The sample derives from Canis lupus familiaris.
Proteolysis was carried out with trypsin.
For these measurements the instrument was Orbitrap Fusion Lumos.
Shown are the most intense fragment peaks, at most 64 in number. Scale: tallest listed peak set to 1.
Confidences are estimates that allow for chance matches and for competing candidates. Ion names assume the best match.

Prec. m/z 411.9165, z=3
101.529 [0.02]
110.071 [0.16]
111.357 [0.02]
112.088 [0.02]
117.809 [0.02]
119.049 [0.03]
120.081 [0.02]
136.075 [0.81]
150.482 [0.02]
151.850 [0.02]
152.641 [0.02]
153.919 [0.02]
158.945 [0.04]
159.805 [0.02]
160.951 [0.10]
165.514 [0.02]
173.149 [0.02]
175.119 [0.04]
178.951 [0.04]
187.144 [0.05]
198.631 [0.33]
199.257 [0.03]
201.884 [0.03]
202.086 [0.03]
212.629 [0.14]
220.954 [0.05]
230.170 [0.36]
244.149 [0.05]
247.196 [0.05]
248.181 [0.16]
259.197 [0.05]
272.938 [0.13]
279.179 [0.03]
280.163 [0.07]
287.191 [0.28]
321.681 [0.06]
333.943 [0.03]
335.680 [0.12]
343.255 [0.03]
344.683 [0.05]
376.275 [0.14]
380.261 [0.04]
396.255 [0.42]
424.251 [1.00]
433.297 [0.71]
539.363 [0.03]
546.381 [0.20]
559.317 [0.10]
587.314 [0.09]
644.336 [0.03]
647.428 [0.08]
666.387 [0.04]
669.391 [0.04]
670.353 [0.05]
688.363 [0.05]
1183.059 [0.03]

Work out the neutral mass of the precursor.
1232.728 Da, i.e. (m/z − 1.00728) × 3.

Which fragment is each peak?
376.275 (y1 +K[TMT6plex]); 433.297 (y2 +G); 546.381 (y3 +I); 647.428 (y4 +T); 287.191 (b1 +[TMT6plex]-G); 424.251 (b2 +H); 212.629 (b2++); 587.314 (b3 +Y); 688.363 (b4 +T); 344.683 (b4++); 670.353 (b4-H2O); 335.680 (b4-H2O++); 259.197 (a1); 396.255 (a2); 559.317 (a3); 110.071 (immonium H); 136.075 (immonium Y); 230.170 (intact tag)

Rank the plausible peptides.
[TMT6plex]-GHYTIGK[TMT6plex], probability 0.99

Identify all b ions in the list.
b1, b2, b3 and b4.

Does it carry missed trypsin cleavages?
Zero missed sites.

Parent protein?
Tubulin alpha chain (TUBA1C, A0A8P0TCW7), residues 154 to 160 (other genes whose proteins hold it: 9).

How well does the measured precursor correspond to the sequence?
The deviation from the calculated m/z of 411.9167 is -0.5 ppm.